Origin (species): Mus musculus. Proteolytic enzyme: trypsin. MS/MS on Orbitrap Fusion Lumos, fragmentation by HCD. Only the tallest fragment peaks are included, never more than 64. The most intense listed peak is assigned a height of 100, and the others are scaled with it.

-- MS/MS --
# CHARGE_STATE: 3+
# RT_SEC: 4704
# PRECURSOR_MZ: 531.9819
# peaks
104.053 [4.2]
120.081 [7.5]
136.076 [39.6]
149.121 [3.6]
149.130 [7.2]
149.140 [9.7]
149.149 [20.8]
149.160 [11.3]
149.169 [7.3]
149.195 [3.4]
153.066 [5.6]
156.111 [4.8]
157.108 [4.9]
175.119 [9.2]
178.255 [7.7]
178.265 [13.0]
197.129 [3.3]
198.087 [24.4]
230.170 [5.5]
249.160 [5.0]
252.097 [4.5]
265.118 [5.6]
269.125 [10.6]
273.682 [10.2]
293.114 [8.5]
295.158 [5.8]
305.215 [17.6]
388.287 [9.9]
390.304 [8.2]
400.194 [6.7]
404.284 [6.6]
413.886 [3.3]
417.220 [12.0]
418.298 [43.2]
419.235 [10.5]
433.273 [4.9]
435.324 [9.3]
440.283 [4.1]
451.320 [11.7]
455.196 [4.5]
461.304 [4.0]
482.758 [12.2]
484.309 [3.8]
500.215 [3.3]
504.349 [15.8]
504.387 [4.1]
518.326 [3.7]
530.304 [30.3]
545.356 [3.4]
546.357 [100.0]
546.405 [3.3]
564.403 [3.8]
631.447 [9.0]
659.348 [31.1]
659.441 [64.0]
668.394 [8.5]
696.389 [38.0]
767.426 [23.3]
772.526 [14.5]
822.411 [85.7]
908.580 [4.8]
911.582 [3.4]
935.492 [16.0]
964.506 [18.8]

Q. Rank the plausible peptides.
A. [+304.2071]-LQIIYEINQR
How sure: near certain

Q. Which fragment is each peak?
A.
ion	m/z
y1 +R	175.119
y3 +NQ	417.220
y4 +I	530.304
y5 +E	659.348
y6 +Y	822.411
y7 +I	935.492
b1 +[+304.2071]-L	418.298
b2 +Q	546.357
b3 +I	659.441
b4 +I	772.526
y1-H2O	157.108
y3-NH3	400.194
a1	390.304
a3	631.447
int(YE-CO)	265.118
int(YE)	293.114
imm. Y	136.076
intact tag	305.215

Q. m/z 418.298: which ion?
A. m/z 418.298: b1, the first residue (L), charge 1+.

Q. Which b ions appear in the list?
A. b1, b2, b3 and b4.

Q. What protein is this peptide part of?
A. Glycogen phosphorylase, muscle form (Pygm, Q9WUB3), residues 401 to 410 (shared; other genes: 1).